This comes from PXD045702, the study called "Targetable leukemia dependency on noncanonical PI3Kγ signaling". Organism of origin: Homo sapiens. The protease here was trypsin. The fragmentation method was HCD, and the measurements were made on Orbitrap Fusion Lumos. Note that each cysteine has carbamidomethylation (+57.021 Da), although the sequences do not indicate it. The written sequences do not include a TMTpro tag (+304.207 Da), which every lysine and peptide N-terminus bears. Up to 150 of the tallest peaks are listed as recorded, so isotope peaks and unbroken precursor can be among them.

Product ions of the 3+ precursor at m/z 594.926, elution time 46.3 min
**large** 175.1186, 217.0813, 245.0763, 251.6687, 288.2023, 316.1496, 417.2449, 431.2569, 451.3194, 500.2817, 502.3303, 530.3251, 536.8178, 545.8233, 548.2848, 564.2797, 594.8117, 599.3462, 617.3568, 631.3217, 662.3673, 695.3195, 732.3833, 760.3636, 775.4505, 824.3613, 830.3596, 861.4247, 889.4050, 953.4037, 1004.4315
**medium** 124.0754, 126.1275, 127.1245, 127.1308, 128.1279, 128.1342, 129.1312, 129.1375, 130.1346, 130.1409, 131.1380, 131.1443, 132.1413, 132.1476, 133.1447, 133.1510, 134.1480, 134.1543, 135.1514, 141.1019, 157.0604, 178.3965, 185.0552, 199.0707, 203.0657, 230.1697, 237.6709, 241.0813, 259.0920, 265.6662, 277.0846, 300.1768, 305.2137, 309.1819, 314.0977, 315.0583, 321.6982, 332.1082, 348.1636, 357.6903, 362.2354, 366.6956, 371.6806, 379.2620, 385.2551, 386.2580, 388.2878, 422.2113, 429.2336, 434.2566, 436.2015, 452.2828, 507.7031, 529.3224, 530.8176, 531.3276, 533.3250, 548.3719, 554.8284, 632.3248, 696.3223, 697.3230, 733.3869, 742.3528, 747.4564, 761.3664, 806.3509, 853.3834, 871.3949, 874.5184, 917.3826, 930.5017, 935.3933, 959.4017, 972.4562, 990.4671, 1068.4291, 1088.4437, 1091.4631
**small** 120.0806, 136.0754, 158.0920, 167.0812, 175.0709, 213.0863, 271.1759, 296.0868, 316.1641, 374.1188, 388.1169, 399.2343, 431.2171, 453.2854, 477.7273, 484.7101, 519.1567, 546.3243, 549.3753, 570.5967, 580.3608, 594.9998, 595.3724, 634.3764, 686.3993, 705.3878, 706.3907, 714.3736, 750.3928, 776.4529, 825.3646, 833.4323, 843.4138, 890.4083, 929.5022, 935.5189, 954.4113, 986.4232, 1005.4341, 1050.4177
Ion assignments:
175.1186,y1 +R
288.2023,y2 +L
417.2449,y3 +E
564.2797,y4 +M(+15.99)
695.3195,y5 +M
348.1636,y5²⁺
824.3613,y6 +E
953.4037,y7 +E
1068.4291,y8 +D
362.2354,b1 +G
830.3596,b5
959.4017,b6 +E
1088.4437,b7 +E
158.0920,y1-NH3
271.1759,y2-NH3
399.2343,y3-H2O
500.2817,y4-CH4SO
631.3217,y5-CH4SO
316.1641,y5-CH4SO²⁺
760.3636,y6-CH4SO
806.3509,y6-H2O
889.4050,y7-CH4SO
935.3933,y7-H2O
1004.4315,y8-CH4SO
1050.4177,y8-H2O
1091.4631,y9-CH4SO
431.2569,b2-H3PO4
530.3251,b3-H3PO4
617.3568,b4-H3PO4
697.3230,b4-H2O
732.3833,b5-H3PO4
861.4247,b6-H3PO4
990.4671,b7-H3PO4
314.0977,int SDE-H2O
332.1082,int SDE
374.1188,int DEE
305.2137,whole tag
126.1275,tag reporter
127.1245,tag reporter
127.1308,tag reporter
128.1279,tag reporter
128.1342,tag reporter
129.1312,tag reporter
129.1375,tag reporter
130.1346,tag reporter
130.1409,tag reporter
131.1380,tag reporter
131.1443,tag reporter
132.1413,tag reporter
132.1476,tag reporter
133.1447,tag reporter
133.1510,tag reporter
134.1480,tag reporter
134.1543,tag reporter
135.1514,tag reporter
531.3276,b3-H3PO4+i
632.3248,y5-CH4SO+i
696.3223,y5+i
733.3869,b5-H3PO4+i
761.3664,y6-CH4SO+i
825.3646,y6+i
890.4083,y7-CH4SO+i
954.4113,y7+i
1005.4341,y8-CH4SO+i
Ranking: {"GS(+79.97)VSDEEMM(+15.99)ELR": "99%"}
Calculated monoisotopic mass: 1781.7538 Da | Backbone bonds with an ion: 9 of 11 | Taxon: Homo sapiens | Residues the ladder does not order: S2-S4